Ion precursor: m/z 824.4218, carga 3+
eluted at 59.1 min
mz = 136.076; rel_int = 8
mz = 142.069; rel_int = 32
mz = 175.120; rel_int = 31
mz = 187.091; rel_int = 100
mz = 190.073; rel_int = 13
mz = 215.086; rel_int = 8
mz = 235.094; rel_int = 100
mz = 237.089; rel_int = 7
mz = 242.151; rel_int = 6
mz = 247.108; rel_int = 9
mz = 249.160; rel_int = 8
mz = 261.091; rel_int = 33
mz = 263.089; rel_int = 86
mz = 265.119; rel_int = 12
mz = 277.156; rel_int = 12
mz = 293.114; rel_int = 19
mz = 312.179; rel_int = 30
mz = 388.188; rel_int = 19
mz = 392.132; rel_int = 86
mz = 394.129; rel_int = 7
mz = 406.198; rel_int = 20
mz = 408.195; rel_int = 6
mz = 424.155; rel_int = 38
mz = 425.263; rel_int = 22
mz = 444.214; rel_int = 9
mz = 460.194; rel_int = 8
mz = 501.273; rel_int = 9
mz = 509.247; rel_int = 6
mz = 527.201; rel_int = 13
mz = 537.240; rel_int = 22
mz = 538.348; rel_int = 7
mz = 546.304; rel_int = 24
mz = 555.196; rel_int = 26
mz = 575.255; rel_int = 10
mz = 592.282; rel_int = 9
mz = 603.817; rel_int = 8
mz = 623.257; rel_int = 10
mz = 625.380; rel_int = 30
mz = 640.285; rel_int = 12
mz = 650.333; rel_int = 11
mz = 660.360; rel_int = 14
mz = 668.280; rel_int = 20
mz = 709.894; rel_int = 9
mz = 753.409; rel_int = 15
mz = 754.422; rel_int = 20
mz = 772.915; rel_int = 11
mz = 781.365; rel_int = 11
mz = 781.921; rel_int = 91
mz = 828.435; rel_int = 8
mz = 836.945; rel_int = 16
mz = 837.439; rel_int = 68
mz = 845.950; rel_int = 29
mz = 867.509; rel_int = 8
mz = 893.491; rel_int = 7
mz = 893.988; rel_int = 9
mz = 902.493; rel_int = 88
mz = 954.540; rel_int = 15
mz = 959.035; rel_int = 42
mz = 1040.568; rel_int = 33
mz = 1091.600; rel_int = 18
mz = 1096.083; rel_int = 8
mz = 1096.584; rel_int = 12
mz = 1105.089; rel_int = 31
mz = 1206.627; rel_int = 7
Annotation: 175.12: y1 | 312.18: y2 | 425.26: y3 | 538.35: y4 | 625.38: y5 | 754.42: y6 | 867.51: y7 | 954.54: y8 | 1091.60: y9 | 546.30: y9++ | 1206.63: y10 | 603.82: y10++ | 660.36: y11++ | 709.89: y12++ | 753.41: y13++ | 781.92: y14++ | 845.95: y15++ | 902.49: y16++ | 959.04: y17++ | 1040.57: y18++ | 1105.09: y19++ | 263.09: b2 | 392.13: b3 | 555.20: b4 | 668.28: b5 | 781.37: b6 | 772.92: y14-H2O++ | 836.95: y15-H2O++ | 837.44: y15-NH3++ | 893.49: y16-H2O++ | 893.99: y16-NH3++ | 1096.08: y19-H2O++ | 1096.58: y19-NH3++ | 235.09: a2 | 527.20: a4 | 640.29: a5 | 242.15: internal LQ | 249.16: internal YL-CO | 261.09: internal ME | 265.12: internal EY-CO | 277.16: internal YL | 293.11: internal EY | 388.19: internal EYL-H2O | 406.20: internal EYL | 424.16: internal MEY | 537.24: internal MEYL | 136.08: immonium Y
Peptide: MMEYLLQGSVLDHSLESLIHR
Reliability: near certain, 99%
Alternatives: none
Elemental formula: C108H175N29O33S2
Calculated mass: 2470.2349 Da
Mass error: +3.5 ppm
Intensity explained: 83%
Backbone bonds with an ion: 19 of 20
Source protein: Mediator of RNA polymerase II transcription subunit 18 (MED18, Q9BUE0)
Species: Homo sapiens
Observed mass: 2470.244 Da
Residues whose order the peaks leave open: none

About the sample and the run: The material is from Homo sapiens. These are HCD spectra.